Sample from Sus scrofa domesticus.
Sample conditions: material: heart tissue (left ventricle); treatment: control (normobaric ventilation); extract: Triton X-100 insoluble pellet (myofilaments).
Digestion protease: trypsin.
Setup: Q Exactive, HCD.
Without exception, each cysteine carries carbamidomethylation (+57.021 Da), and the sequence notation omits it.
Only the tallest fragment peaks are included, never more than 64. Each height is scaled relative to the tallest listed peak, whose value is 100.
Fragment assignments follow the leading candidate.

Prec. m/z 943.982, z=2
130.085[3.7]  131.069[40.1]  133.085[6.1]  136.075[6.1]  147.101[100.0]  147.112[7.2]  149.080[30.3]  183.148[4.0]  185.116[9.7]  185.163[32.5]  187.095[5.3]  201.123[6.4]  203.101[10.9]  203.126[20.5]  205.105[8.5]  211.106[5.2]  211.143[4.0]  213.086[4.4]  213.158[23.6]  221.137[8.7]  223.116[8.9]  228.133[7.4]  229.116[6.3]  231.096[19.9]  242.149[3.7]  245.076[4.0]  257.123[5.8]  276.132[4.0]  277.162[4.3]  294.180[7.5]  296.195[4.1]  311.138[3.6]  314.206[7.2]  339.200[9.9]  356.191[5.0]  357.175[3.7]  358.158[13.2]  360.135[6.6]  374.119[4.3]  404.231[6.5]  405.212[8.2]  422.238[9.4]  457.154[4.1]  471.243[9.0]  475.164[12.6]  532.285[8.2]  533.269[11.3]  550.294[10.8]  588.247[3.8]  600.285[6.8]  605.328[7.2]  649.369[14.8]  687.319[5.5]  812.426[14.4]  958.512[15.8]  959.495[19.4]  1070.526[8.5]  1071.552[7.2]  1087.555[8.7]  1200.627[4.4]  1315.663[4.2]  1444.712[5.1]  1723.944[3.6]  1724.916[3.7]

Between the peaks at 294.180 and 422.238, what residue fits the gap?
Observed difference: 128.058. Matching residue: glutamine (Q). Residue mass: 128.059.

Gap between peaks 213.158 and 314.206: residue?
The observed gap, 101.048, agrees with the residue mass of threonine (T), 101.048.

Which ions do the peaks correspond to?
y1+ 147.112
y2+ 294.180
y3+ 422.238
y4+ 550.294
y5+ 649.369
y6+ 812.426
y7+ 959.495
y8+ 1087.555
y9+ 1200.627
y10+ 1315.663
y11+ 1444.712
b2+ 213.158
b3+ 314.206
b6+ 687.319
y1-NH3+ 130.085
y3-H2O+ 404.231
y3-NH3+ 405.212
y4-H2O+ 532.285
y4-NH3+ 533.269
y8-NH3+ 1070.526
b3-H2O+ 296.195
a2+ 185.163
int(VQQ) 356.191
int(DIQ) 357.175
int(EDI) 358.158
int(EED) 374.119
int(TEED) 475.164
immonium Y 136.075

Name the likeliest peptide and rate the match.
1. LVTEEDIQFYVQQFK - 0.99

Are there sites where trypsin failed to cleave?
There are none.

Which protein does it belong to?
Bifunctional epoxide hydrolase 2 (EPHX2, Q6Q2C2), residues 441 to 455; number of other genes with the same peptide: 36.